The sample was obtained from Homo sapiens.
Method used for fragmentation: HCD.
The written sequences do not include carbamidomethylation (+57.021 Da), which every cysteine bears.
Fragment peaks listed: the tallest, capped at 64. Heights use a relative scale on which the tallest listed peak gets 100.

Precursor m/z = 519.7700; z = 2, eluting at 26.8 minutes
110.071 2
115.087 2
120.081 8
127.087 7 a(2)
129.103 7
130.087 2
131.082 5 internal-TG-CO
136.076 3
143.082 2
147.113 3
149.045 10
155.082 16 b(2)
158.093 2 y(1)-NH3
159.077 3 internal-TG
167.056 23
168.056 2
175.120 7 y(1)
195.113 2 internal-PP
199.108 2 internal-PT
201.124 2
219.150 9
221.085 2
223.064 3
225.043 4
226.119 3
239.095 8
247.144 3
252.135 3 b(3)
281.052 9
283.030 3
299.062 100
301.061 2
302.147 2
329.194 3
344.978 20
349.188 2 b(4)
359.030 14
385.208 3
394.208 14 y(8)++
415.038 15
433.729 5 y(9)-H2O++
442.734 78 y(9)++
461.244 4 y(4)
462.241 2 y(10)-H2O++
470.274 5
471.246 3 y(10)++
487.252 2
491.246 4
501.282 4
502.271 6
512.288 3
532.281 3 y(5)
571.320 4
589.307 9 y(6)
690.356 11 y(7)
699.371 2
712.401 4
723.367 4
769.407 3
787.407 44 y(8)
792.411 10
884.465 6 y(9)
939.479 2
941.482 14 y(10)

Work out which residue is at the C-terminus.
Arginine, symbol R.

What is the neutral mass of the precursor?
The value is 1037.525 Da, the product of (m/z − 1.00728) and 2.

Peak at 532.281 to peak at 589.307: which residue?
Spacing 57.026 -> glycine (G), residue mass 57.021.

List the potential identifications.
PGPPTGATANR (confident)

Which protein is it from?
Casein kinase I isoform epsilon (CSNK1E, P49674), residues 330 to 340.

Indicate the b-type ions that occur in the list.
b2, b3 and b4.

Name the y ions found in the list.
y1, y4, y5, y6, y7, y8, y9 and y10.

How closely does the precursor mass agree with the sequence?
Theoretical m/z 519.7700; mass error 0.0 ppm.